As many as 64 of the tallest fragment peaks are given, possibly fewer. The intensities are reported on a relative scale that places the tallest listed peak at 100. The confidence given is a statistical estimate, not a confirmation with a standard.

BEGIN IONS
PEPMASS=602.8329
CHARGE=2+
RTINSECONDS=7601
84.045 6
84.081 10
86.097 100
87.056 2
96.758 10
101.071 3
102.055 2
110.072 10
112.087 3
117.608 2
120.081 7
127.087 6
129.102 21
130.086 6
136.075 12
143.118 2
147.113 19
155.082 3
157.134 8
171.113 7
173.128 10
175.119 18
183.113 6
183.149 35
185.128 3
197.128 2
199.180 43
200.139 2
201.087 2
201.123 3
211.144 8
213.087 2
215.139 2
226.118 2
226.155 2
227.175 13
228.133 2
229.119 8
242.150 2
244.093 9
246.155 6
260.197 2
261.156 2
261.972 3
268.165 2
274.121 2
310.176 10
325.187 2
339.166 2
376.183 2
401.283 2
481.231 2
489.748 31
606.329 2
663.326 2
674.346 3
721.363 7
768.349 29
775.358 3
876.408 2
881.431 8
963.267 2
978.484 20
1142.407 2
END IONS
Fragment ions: y1 +K 147.113, y2 +Y 310.176, y6 768.349, y7 +I 881.431, y8 +P 978.484, y8^2 489.748, b2 +IL 227.175, y1-18 129.102, y1-17 130.086, y8-17^2 481.231, a2 199.180, internal-LP-28 183.149, internal-IN-28 200.139, internal-LP 211.144, internal-IN 228.133, internal-PIN 325.187, imm. E-18 84.045, imm. K-17 84.081, imm. L/I 86.097, imm. N 87.056, imm. E 102.055, imm. Y 136.075
Possible peptides:
* ILPINNTEYK (prob. 98%)
Modified residues: none
Formula: C55H89N13O17
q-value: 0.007
Protein match: Coatomer subunit alpha (TRIADDRAFT_24616, B3RTT6)
Measured neutral mass: 1203.651 Da
Order not shown by the fragments: N5-E8

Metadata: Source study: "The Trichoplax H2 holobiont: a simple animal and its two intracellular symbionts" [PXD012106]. The sample is from Trichoplax sp. H2. Sample conditions: material: whole animals. The proteins had been digested by trypsin. Instrument: Q Exactive, HCD.